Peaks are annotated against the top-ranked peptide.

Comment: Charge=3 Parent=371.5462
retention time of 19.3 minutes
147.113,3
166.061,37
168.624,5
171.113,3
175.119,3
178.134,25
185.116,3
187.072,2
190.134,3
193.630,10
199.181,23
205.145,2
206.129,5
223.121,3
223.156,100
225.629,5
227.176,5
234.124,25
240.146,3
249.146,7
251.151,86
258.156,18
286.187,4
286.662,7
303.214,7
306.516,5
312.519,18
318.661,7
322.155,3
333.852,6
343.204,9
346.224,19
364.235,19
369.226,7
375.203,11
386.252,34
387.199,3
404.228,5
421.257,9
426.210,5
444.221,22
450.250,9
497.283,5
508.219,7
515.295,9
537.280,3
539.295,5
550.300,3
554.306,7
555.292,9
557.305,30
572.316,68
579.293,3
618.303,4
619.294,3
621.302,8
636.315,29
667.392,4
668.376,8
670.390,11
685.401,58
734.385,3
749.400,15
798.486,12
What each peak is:
147.113  y1 +K
303.214  y2 +R
450.250  y3 +M(+15.99)
225.629  y3++
579.293  y4 +E
636.315  y5 +G
318.661  y5++
749.400  y6 +L
375.203  y6++
333.852  y8+++ +HI
251.151  b2 +IH
364.235  b3 +I
286.187  y2-NH3
386.252  y3-CH4SO
193.630  y3-CH4SO++
515.295  y4-CH4SO
572.316  y5-CH4SO
618.303  y5-H2O
286.662  y5-CH4SO++
685.401  y6-CH4SO
343.204  y6-CH4SO++
798.486  y7-CH4SO
346.224  b3-H2O
223.156  a2
421.257  internal HILG
Assignment: IHILGEM(+15.99)RK [very high]
Modifications: oxidation on M7; Molecular formula: C48H85N15O13S; Calculated mass: 1111.6172 Da; Error: -0.4 ppm; Explained intensity: 61%; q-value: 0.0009; Taxon: Clostridioides difficile; Neutral mass: 1111.617 Da

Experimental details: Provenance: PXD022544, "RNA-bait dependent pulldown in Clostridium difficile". The sample was prepared from Clostridioides difficile 630. Digested with trypsin. For these measurements the instrument was Orbitrap Fusion and fragmentation was done by HCD.